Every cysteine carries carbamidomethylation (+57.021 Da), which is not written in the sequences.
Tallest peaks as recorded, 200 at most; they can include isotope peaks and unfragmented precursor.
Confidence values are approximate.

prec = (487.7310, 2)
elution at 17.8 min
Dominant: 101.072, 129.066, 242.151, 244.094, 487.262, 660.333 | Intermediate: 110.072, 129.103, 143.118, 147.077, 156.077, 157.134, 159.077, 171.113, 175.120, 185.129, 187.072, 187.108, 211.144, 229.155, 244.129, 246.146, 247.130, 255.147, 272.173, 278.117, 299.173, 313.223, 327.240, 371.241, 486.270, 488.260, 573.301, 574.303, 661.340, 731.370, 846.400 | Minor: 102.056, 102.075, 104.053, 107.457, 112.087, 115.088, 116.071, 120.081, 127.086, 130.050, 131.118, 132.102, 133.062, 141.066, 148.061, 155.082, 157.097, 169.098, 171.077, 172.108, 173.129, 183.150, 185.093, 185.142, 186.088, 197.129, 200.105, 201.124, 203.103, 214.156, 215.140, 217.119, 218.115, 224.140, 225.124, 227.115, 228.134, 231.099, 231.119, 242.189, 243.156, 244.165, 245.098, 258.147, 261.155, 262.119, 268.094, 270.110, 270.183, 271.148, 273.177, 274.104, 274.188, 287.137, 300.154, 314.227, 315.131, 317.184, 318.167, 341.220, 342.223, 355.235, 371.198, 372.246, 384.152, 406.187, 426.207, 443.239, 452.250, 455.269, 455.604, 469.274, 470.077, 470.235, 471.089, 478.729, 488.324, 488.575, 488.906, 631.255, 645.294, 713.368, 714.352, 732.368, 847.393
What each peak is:
mz,ion
244.094,b3
660.333,y6
101.072,a2
129.066,b2
371.241,y3
272.173,y2
573.301,y5
255.147,y2-NH3
731.370,y7
661.340,y6 isotope
846.400,y8
175.120,y1
574.303,y5 isotope
732.368,y7 isotope
287.137,a4
315.131,b4
372.246,y3 isotope
245.098,b3 isotope
112.087,R-NH3 immonium
102.075,a2 isotope
273.177,y2 isotope
384.152,b5-H2O
478.729,parent-H2O^2+
274.104,int(DAS)
Best candidate: GADASSDVPR - 99%
Molecular formula: C38H63N13O17
Error: +1.0 ppm
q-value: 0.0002
Stretches of unproven order: G1-A2, S6-D7

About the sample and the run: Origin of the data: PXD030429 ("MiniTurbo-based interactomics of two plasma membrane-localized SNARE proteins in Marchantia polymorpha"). Material from Marchantia polymorpha was analysed. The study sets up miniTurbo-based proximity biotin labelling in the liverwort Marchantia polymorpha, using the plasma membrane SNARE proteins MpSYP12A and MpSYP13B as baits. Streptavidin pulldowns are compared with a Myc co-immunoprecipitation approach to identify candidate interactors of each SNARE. Streptavidin or Myc-Trap pulldown, on-bead trypsin digestion, stage-tip desalting; nanoLC C18 (EASY-nLC) coupled to Q Exactive (Plus), DDA Top10/Top15 HCD. The digestion used trypsin. The instrument was Q Exactive, and the fragmentation method was HCD.